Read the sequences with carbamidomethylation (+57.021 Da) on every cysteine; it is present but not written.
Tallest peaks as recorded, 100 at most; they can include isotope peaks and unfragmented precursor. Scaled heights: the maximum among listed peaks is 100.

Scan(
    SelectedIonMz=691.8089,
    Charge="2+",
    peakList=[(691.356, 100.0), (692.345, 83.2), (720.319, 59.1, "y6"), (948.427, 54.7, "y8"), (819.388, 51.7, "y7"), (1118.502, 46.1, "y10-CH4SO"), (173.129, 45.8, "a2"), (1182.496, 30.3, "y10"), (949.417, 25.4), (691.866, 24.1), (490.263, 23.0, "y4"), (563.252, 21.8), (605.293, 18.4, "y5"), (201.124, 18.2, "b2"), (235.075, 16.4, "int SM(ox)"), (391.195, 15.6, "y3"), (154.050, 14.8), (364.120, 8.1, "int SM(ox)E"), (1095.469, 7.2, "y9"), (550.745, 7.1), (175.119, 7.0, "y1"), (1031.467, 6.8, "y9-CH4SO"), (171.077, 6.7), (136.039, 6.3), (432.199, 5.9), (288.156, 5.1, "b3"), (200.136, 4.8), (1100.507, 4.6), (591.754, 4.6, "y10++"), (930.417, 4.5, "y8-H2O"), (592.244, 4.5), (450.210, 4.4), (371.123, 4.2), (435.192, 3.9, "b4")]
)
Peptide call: SLSM(ox)EVDDVSER
Confidence: 99%
Formula: C54H91N15O25S; Theoretical neutral mass: 1381.6031 Da; Explained intensity: 57%; Backbone bonds with an ion: 9 of 11; Observed mass: 1381.603 Da; Order taken from the database: S1-L2, S10-E11

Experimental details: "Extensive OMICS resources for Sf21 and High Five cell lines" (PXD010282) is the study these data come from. Organisms in this study: Spodoptera frugiperda and Trichoplusia ni. Experimental condition: strain: High Five; material: cells; extract: tryptic peptides, high pH reversed-phase prefractionated; method: MaxQuant Andromeda peak list, HCD FTMS. Enzyme used for proteolysis: trypsin. Charge deconvolution was applied to those fragments whose charge was readable.